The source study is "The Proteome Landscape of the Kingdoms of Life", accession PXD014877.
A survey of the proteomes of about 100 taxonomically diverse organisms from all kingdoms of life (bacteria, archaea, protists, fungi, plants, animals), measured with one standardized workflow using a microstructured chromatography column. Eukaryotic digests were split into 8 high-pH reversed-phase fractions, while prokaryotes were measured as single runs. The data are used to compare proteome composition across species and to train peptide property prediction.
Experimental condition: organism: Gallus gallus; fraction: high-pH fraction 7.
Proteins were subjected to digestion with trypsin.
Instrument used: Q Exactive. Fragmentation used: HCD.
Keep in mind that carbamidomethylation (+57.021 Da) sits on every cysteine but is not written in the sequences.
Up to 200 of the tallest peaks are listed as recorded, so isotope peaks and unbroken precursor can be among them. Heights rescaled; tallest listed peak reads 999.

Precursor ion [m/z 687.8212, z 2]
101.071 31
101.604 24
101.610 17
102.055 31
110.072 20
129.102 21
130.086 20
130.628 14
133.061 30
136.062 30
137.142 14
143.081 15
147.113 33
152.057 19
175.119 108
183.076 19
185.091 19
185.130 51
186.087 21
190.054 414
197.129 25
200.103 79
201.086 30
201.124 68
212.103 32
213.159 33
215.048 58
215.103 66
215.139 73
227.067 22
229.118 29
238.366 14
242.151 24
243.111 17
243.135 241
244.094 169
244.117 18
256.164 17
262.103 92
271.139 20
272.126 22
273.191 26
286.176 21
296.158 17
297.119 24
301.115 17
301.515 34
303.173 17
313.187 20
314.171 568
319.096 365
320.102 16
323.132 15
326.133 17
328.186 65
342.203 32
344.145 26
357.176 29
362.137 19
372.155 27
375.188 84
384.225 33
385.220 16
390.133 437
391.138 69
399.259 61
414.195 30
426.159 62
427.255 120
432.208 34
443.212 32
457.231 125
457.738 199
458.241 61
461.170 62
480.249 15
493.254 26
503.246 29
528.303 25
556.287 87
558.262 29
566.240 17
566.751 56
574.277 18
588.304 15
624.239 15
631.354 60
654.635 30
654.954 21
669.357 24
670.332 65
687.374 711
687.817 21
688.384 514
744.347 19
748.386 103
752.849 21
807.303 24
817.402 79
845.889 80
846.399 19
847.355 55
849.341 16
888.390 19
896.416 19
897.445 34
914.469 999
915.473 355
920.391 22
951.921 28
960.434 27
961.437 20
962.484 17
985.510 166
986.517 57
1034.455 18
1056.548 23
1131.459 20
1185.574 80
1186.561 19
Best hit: [Acetyl]-M[Oxidation]EAAPGESQLQR (confidence 0.99)
Elemental formula: C55H91N17O22S | Backbone bonds with an ion: 7 of 11 | Precursor neutral mass: 1373.628 Da
Marked peaks: immonium Q at 101.071 | immonium E at 102.055 | internal AA at 143.081 | y_1 at 175.119 | internal EA-H2O at 183.076 | b_1 at 190.054 | internal EA at 201.086 | internal QL at 242.151 | internal EAA at 272.126 | y_2 at 303.173 | b_2 at 319.096 | b_2 M+1 at 320.102 | b_3-CH4SO at 326.133 | a_3 at 362.137 | b_3 at 390.133 | b_3 M+1 at 391.138 | y_8++ at 457.738 | y_8++ M+1 at 458.241 | b_4 at 461.170 | y_9++ at 493.254 | y_5 at 631.354 | precursor++ at 687.817 | y_8-NH3 at 897.445 | y_8 at 914.469 | y_8 M+1 at 915.473 | y_9 at 985.510 | y_9 M+1 at 986.517 | y_10 at 1056.548 | y_11 at 1185.574